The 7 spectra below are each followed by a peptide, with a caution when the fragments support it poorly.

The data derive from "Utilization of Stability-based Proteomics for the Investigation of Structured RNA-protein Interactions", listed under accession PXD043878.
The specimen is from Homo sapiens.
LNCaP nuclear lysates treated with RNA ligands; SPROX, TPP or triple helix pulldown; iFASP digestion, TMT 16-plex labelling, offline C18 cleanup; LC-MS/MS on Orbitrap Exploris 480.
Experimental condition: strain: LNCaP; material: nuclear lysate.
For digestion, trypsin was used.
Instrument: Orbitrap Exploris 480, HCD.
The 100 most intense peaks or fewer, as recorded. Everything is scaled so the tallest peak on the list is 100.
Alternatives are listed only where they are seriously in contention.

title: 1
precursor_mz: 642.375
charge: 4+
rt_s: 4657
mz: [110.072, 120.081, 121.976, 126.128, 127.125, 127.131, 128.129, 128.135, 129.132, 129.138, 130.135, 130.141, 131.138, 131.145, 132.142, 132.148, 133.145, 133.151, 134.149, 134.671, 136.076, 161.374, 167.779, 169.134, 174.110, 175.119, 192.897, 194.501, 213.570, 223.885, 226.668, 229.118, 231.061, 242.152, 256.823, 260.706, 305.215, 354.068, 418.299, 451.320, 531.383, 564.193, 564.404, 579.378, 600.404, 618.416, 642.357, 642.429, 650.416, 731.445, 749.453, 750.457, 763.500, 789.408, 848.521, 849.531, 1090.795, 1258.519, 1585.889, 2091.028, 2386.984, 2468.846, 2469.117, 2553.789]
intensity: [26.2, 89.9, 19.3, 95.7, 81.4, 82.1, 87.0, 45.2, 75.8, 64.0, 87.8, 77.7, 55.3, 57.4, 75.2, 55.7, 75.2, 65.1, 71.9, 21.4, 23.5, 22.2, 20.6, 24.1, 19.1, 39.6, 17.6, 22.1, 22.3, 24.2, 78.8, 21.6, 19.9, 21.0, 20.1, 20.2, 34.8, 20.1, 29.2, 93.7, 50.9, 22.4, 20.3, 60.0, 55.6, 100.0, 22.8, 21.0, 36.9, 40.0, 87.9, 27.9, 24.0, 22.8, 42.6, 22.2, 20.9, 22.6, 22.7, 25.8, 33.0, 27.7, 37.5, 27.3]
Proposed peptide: [TMTpro]-ILSMVNTDDVNAIILAQK[TMTpro], high
PTMs: a TMTpro tag on the N-terminus and a TMTpro tag on K18; Backbone bonds with an ion: 9 of 17; Protein's organism: Homo sapiens; Order not fixed by the main ion series: N6-I14
Peak identities: 451.32 is y1, 579.38 is y2, 650.42 is y3, 763.50 is y4, 418.30 is b1, 531.38 is b2, 618.42 is b3, 749.45 is b4, 848.52 is b5, 600.40 is b3-H2O, 731.45 is b4-H2O, 231.06 is int. DD, 305.22 is intact tag, 126.13 is reporter, 127.13 is reporter, 127.13 is reporter, 128.13 is reporter, 128.14 is reporter, 129.13 is reporter, 129.14 is reporter, 130.14 is reporter, 130.14 is reporter, 131.14 is reporter, 131.15 is reporter, 132.14 is reporter, 132.15 is reporter, 133.15 is reporter, 133.15 is reporter, 134.15 is reporter, 750.46 is b4 iso1, 849.53 is b5 iso1

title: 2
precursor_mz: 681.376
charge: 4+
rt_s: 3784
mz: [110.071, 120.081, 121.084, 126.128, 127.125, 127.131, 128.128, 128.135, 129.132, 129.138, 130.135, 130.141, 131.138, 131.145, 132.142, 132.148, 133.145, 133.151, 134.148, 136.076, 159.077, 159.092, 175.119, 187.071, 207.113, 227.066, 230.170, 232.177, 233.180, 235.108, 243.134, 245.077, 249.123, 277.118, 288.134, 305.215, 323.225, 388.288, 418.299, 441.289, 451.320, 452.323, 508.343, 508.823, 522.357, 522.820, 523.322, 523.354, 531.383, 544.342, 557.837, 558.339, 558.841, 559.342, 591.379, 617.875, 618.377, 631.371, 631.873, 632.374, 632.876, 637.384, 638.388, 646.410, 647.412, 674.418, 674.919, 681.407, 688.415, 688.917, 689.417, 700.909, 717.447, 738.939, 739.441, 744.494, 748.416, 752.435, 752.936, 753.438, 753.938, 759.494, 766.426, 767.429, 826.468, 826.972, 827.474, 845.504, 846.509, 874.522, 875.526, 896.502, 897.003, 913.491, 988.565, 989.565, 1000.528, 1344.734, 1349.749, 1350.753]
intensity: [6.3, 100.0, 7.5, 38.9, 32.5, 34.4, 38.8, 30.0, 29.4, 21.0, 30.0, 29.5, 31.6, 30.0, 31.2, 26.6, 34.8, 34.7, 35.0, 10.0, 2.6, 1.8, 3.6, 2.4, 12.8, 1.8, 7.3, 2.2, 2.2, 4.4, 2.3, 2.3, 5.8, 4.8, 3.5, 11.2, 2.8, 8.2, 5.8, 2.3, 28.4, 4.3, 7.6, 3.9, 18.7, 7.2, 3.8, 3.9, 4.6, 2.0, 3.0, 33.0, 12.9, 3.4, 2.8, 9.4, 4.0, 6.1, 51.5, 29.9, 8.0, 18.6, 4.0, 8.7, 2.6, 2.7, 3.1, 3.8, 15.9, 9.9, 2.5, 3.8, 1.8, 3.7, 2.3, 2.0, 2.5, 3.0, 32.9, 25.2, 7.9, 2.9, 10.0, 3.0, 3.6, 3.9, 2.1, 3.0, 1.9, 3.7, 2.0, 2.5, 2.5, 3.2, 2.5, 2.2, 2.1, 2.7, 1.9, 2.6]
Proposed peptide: [TMTpro]-SK[TMTpro]GYAFIEFASFEDAK[TMTpro], high
PTMs: a TMTpro tag on the N-terminus, a TMTpro tag on K2 and a TMTpro tag on K16; Backbone bonds with an ion: 13 of 15; Protein's organism: Homo sapiens; Order not fixed by the main ion series: S1-G3
Peak identities: 451.32 is y1, 522.36 is y2, 637.38 is y3, 766.43 is y4, 913.49 is y5, 1000.53 is y6, 441.29 is b3++, 522.82 is b4++, 558.34 is b5++, 631.87 is b6++, 688.42 is b7++, 752.94 is b8++, 826.47 is b9++, 748.42 is y4-H2O, 896.50 is b11-H2O++, 159.08 is int. AS, 187.07 is int. DA, 207.11 is int. YA-CO, 227.07 is int. ED-H2O, 235.11 is int. YA, 243.13 is int. IE, 245.08 is int. ED, 249.12 is int. EF-CO, 277.12 is int. EF, 120.08 is imm F, 136.08 is imm Y, 305.22 is intact tag, 126.13 is reporter, 127.13 is reporter, 127.13 is reporter, 128.13 is reporter, 128.14 is reporter, 129.13 is reporter, 129.14 is reporter, 130.14 is reporter, 130.14 is reporter, 131.14 is reporter, 131.15 is reporter, 132.14 is reporter, 132.15 is reporter, 133.15 is reporter, 133.15 is reporter, 134.15 is reporter, 121.08 is imm F iso1, 452.32 is y1 iso1, 523.32 is b4++ iso1, 558.84 is b5++ iso1, 559.34 is b5++ iso2, 632.37 is b6++ iso1, 632.88 is b6++ iso2, 638.39 is y3 iso1, 688.92 is b7++ iso1, 689.42 is b7++ iso2, 753.44 is b8++ iso1, 753.94 is b8++ iso2, 767.43 is y4 iso1, 826.97 is b9++ iso1, 827.47 is b9++ iso2, 897.00 is b11-H2O++ iso1

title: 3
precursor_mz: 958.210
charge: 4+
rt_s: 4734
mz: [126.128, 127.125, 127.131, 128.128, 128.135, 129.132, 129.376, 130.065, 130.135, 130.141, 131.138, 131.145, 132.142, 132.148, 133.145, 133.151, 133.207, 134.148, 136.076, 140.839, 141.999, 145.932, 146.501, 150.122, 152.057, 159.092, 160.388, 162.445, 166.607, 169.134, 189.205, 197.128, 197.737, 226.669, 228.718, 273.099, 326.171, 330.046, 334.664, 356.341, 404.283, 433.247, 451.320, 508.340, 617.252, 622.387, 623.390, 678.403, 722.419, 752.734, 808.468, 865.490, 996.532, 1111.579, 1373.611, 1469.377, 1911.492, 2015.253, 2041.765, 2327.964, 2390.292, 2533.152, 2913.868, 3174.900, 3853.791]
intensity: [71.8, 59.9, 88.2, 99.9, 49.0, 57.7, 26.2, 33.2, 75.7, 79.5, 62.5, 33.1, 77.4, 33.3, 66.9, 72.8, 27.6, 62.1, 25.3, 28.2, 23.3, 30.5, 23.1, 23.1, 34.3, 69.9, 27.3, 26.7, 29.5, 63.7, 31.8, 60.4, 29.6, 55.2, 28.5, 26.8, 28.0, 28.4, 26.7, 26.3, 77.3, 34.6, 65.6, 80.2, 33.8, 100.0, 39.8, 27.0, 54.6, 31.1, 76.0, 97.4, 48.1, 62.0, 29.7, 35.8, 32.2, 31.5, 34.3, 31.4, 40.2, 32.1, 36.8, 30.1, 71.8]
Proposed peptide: [TMTpro]-VFAWGMGTNYQLGTGQDEDAWSPVEM[Oxidation]MGK[TMTpro], low or [TMTpro]-VFAWGMGTNYQLGTGQDEDAWSPVEMM[Oxidation]GK[TMTpro], very low
Too few site-determining ions to place the modification firmly.
Protein's organism: Homo sapiens
Peak identities (top candidate): 451.32 is y1, 508.34 is y2, 1111.58 is y7, 404.28 is b1, 622.39 is b3, 808.47 is b4, 865.49 is b5, 996.53 is b6, 722.42 is y4-CH4SO, 326.17 is int. PVE, 136.08 is imm Y, 159.09 is imm W, 126.13 is reporter, 127.13 is reporter, 127.13 is reporter, 128.13 is reporter, 128.14 is reporter, 129.13 is reporter, 130.14 is reporter, 130.14 is reporter, 131.14 is reporter, 131.15 is reporter, 132.14 is reporter, 132.15 is reporter, 133.15 is reporter, 133.15 is reporter, 134.15 is reporter, 623.39 is b3 iso1

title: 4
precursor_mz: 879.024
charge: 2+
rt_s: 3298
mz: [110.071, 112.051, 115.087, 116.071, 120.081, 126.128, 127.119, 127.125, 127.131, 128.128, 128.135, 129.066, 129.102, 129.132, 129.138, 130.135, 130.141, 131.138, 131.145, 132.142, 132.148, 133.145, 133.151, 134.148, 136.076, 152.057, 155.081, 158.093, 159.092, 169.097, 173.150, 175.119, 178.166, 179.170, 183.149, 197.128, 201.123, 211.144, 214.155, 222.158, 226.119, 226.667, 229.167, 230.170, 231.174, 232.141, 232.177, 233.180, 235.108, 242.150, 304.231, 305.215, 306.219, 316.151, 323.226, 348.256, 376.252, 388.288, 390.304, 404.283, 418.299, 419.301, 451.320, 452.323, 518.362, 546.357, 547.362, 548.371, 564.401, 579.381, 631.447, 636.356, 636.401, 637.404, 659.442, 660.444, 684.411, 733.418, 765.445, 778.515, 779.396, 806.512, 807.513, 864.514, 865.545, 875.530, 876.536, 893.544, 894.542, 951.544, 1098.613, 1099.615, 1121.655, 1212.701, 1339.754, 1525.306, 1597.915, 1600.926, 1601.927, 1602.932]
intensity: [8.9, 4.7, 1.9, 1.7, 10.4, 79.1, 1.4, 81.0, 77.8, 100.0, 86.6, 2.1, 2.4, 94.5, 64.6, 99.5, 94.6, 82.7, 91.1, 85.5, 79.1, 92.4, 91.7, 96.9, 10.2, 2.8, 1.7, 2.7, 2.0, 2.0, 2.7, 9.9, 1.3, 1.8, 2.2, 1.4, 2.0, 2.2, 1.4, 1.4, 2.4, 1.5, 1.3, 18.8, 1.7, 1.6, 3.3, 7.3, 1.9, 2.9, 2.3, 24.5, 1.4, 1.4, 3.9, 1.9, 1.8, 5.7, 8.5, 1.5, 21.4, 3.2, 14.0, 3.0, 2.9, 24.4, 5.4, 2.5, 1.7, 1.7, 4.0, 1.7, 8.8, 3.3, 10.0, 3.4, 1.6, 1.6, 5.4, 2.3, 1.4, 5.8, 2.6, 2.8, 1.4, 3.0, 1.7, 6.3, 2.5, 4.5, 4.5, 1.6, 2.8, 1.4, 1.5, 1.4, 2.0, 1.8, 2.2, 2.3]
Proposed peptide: [TMTpro]-LQIFSVEGQK[TMTpro], high
PTMs: a TMTpro tag on the N-terminus and a TMTpro tag on K10; Backbone bonds with an ion: 9 of 9; Protein's organism: Homo sapiens; Order not fixed by the main ion series: none
Peak identities: 451.32 is y1, 579.38 is y2, 636.40 is y3, 765.45 is y4, 864.51 is y5, 951.54 is y6, 1098.61 is y7, 1339.75 is y9, 418.30 is b1, 546.36 is b2, 659.44 is b3, 806.51 is b4, 893.54 is b5, 1121.66 is b7, 875.53 is b5-H2O, 390.30 is a1, 518.36 is a2, 631.45 is a3, 778.52 is a4, 865.55 is a5, 214.16 is int. QI-CO, 235.11 is int. FS, 242.15 is int. QI, 316.15 is int. SVE, 120.08 is imm F, 305.22 is intact tag, 126.13 is reporter, 127.12 is reporter, 127.13 is reporter, 127.13 is reporter, 128.13 is reporter, 128.14 is reporter, 129.13 is reporter, 129.14 is reporter, 130.14 is reporter, 130.14 is reporter, 131.14 is reporter, 131.15 is reporter, 132.14 is reporter, 132.15 is reporter, 133.15 is reporter, 133.15 is reporter, 134.15 is reporter, 306.22 is intact tag iso1, 419.30 is b1 iso1, 452.32 is y1 iso1, 547.36 is b2 iso1, 548.37 is b2 iso2, 637.40 is y3 iso1, 660.44 is b3 iso1, 807.51 is b4 iso1, 876.54 is b5-H2O iso1, 894.54 is b5 iso1, 1099.62 is y7 iso1

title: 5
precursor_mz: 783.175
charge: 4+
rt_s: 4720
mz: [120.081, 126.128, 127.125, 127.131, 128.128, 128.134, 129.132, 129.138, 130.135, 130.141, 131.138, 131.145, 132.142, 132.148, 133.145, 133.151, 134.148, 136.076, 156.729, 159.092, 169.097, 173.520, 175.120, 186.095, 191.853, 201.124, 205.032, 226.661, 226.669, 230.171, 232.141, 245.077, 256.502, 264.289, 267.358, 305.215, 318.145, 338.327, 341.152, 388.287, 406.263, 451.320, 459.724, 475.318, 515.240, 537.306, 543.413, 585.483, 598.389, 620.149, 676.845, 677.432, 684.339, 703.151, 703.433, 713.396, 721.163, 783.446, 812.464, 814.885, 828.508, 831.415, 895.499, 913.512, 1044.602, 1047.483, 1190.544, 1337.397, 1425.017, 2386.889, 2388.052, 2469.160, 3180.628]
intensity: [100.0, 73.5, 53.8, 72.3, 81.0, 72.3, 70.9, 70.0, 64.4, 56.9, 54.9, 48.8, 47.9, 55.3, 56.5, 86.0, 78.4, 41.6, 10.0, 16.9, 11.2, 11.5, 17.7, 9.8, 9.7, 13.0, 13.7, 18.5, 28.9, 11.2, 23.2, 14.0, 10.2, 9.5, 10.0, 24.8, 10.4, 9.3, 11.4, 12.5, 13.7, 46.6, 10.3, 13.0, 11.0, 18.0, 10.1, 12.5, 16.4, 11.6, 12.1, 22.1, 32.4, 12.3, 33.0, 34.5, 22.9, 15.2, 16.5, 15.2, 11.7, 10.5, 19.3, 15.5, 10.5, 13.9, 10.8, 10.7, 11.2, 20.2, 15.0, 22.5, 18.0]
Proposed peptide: [TMTpro]-TMM[Oxidation]FSEDEALCVVDLLK[TMTpro]EK[TMTpro], fairly high
PTMs: a TMTpro tag on the N-terminus, oxidation on M3, a TMTpro tag on K17 and a TMTpro tag on K19; Backbone bonds with an ion: 7 of 18; Protein's organism: Homo sapiens; Order not fixed by the main ion series: S5-E6, D7-V13, D14-E18
Peak identities: 451.32 is y1, 677.43 is y6++, 406.26 is b1, 537.31 is b2, 684.34 is b3, 831.42 is b4, 1047.48 is b6, 120.08 is imm F, 305.22 is intact tag, 126.13 is reporter, 127.13 is reporter, 127.13 is reporter, 128.13 is reporter, 128.13 is reporter, 129.13 is reporter, 129.14 is reporter, 130.14 is reporter, 130.14 is reporter, 131.14 is reporter, 131.15 is reporter, 132.14 is reporter, 132.15 is reporter, 133.15 is reporter, 133.15 is reporter, 134.15 is reporter

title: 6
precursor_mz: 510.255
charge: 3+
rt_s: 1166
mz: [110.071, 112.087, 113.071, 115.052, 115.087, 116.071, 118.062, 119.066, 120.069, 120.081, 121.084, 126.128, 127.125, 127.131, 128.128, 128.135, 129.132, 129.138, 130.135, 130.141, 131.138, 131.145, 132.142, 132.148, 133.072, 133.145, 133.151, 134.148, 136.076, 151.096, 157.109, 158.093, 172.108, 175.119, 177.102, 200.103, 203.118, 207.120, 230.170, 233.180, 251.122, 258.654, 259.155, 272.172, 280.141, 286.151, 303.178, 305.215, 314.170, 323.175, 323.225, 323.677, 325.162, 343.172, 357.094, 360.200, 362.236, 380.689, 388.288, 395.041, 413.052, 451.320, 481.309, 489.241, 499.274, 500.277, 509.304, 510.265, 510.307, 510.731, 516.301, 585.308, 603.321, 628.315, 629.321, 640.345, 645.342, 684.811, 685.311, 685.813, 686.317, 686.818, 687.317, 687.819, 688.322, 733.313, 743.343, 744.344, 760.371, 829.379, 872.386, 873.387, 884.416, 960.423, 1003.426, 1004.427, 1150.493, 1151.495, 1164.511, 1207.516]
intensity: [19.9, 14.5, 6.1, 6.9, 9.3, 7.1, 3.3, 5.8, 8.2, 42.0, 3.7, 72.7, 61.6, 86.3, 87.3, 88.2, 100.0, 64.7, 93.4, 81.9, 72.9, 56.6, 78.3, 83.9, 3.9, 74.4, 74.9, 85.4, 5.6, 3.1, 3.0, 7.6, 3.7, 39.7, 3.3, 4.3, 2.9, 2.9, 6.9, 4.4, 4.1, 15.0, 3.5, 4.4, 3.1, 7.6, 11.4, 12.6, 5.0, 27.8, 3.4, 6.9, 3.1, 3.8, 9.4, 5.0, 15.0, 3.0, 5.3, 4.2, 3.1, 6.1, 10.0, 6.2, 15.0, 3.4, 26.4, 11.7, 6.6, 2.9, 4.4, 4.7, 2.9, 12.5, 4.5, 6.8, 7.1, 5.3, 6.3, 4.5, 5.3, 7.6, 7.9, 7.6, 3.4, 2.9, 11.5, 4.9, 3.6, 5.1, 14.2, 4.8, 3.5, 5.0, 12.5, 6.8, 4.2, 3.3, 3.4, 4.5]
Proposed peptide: [TMTpro]-GFMEDEGRQR, high
PTMs: a TMTpro tag on the N-terminus; Backbone bonds with an ion: 7 of 9; Protein's organism: Homo sapiens; Order not fixed by the main ion series: F2-M3, G7-R8
Peak identities: 175.12 is y1, 303.18 is y2, 516.30 is y4, 258.65 is y4++, 645.34 is y5, 323.18 is y5++, 760.37 is y6, 380.69 is y6++, 362.24 is b1, 640.35 is b3, 884.42 is b5, 157.11 is y1-H2O, 158.09 is y1-NH3, 286.15 is y2-NH3, 499.27 is y4-NH3, 628.32 is y5-NH3, 314.17 is y5-H2O++, 743.34 is y6-NH3, 872.39 is y7-NH3, 1003.43 is y8-NH3, 1150.49 is y9-NH3, 481.31 is a2, 325.16 is int. EGR-H2O, 343.17 is int. EGR, 112.09 is imm R-NH3, 120.08 is imm F, 305.22 is intact tag, 126.13 is reporter, 127.13 is reporter, 127.13 is reporter, 128.13 is reporter, 128.14 is reporter, 129.13 is reporter, 129.14 is reporter, 130.14 is reporter, 130.14 is reporter, 131.14 is reporter, 131.15 is reporter, 132.14 is reporter, 132.15 is reporter, 133.15 is reporter, 133.15 is reporter, 134.15 is reporter, 121.08 is imm F iso1, 259.16 is y4++ iso1, 323.68 is y5++ iso1, 500.28 is y4-NH3 iso1, 629.32 is y5-NH3 iso1, 744.34 is y6-NH3 iso1, 873.39 is y7-NH3 iso1, 1004.43 is y8-NH3 iso1, 1151.50 is y9-NH3 iso1

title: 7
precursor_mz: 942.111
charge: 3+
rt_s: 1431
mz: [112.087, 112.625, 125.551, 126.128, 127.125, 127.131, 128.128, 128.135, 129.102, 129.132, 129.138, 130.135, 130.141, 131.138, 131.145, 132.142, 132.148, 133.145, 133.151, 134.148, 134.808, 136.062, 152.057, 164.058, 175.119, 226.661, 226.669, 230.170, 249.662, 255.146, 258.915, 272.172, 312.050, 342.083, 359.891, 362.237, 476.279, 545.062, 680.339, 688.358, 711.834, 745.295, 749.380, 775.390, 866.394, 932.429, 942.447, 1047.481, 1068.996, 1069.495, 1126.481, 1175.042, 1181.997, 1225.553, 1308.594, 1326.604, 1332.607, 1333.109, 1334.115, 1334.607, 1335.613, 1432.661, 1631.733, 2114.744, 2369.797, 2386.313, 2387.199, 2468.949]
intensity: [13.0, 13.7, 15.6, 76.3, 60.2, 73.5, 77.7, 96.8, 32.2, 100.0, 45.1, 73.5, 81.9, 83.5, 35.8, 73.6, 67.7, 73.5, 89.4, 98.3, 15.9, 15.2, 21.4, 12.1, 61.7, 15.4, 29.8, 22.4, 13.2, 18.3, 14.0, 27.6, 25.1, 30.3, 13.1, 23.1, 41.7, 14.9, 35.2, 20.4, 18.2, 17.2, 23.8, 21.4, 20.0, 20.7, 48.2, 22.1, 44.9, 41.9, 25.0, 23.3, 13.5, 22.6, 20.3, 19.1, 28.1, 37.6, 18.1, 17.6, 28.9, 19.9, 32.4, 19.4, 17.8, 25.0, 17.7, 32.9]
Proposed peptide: [TMTpro]-GNPDSVSNTPEMEQRETTSSTPR, fairly high
PTMs: a TMTpro tag on the N-terminus; Backbone bonds with an ion: 9 of 22; Protein's organism: Homo sapiens; Order not fixed by the main ion series: P3-D4, V6-S7, N8-E11, M12-E16, T17-T21
Peak identities: 175.12 is y1, 272.17 is y2, 749.38 is y7, 711.83 is y12++, 932.43 is y16++, 1069.00 is y19++, 1175.04 is y21++, 362.24 is b1, 476.28 is b2, 688.36 is b4, 775.39 is b5, 255.15 is y2-NH3, 1631.73 is y14-NH3, 866.39 is y15-H2O++, 112.09 is imm R-NH3, 126.13 is reporter, 127.13 is reporter, 127.13 is reporter, 128.13 is reporter, 128.14 is reporter, 129.13 is reporter, 129.14 is reporter, 130.14 is reporter, 130.14 is reporter, 131.14 is reporter, 131.15 is reporter, 132.14 is reporter, 132.15 is reporter, 133.15 is reporter, 133.15 is reporter, 134.15 is reporter, 1069.50 is y19++ iso1